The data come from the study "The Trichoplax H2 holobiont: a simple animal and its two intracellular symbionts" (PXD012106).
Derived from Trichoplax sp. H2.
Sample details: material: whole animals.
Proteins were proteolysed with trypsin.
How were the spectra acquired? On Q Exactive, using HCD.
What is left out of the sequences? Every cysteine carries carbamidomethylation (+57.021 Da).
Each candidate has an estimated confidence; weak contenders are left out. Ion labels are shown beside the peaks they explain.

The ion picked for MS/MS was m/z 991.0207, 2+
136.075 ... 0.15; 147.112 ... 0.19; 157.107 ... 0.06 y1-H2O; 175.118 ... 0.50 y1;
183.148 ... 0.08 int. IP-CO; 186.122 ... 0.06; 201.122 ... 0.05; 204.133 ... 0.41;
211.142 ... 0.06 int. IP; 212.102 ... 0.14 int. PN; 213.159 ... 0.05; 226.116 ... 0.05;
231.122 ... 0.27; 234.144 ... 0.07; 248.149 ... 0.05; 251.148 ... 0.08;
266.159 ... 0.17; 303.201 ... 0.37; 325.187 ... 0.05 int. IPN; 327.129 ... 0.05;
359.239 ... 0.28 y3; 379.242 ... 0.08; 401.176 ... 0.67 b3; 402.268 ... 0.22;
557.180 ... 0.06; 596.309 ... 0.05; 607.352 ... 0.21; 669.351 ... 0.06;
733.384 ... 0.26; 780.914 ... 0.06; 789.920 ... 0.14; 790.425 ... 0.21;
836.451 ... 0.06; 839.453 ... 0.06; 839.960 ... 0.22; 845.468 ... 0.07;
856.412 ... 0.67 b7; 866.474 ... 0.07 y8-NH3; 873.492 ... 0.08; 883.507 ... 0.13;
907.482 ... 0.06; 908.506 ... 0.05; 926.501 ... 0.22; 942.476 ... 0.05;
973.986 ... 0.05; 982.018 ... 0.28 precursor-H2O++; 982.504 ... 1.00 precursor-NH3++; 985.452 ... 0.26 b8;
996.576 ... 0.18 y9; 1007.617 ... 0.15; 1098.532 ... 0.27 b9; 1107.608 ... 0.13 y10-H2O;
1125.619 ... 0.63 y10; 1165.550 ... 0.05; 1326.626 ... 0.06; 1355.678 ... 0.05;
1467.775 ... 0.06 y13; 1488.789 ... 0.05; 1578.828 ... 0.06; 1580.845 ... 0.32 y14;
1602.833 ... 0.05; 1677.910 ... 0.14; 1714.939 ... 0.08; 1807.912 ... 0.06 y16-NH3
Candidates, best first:
* REDLLNDEIPNIAEALR [good]
Mods: none
Chemical formula: C84H141N25O30
Calculated monoisotopic mass: 1980.0276 Da
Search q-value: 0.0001
Protein match: Cytochrome b-c1 complex subunit 7 (TRIADDRAFT_63961, B3RYH5)
Location: 42-58
Stretches of unproven order: R1-D3, L5-D7, P10-E14, A15-L16